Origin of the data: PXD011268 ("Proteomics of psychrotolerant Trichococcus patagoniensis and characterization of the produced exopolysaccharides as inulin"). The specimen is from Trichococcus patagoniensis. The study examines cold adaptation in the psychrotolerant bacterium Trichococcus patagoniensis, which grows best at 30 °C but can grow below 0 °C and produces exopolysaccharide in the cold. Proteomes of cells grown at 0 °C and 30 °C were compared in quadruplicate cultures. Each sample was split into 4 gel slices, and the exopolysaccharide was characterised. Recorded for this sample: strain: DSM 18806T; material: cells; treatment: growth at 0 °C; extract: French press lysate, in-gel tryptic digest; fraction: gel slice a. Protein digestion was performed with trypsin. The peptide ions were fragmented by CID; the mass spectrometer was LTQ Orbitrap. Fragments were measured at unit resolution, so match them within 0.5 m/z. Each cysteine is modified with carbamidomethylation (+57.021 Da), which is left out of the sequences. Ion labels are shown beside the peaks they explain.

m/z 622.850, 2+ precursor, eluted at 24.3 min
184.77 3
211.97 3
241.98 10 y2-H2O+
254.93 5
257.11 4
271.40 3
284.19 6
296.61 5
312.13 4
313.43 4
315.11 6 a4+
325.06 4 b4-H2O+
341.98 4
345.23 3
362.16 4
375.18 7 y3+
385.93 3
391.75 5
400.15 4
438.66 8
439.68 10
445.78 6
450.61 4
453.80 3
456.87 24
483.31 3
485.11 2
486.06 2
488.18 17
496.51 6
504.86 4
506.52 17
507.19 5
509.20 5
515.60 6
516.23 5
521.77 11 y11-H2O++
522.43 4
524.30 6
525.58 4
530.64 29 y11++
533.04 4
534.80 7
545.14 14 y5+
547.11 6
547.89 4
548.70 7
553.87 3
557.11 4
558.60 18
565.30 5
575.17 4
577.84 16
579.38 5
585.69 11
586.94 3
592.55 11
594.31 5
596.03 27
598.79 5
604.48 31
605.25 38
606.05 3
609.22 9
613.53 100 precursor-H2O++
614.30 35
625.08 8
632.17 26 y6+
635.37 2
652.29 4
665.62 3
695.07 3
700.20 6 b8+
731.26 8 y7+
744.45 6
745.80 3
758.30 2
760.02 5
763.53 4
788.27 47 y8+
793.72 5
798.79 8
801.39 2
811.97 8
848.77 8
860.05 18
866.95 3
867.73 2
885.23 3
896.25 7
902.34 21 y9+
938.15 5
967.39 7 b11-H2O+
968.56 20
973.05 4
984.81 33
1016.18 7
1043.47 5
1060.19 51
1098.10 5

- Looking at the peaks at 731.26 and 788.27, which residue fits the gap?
  The observed gap, 57.01, agrees with the residue mass of glycine (G), 57.02.

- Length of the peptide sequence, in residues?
  13 residues in total.

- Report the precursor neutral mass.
  1243.685 Da [(m/z − 1.00728) × 2].

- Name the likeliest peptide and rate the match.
  IASANGVSVADLK (confidence 0.99)

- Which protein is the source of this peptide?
  Peptidoglycan hydrolase (C8U37_109147, A0A2T5IKN3), residues 941 to 953.

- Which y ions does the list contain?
  y3, y5, y6, y7, y8, y9 and y11.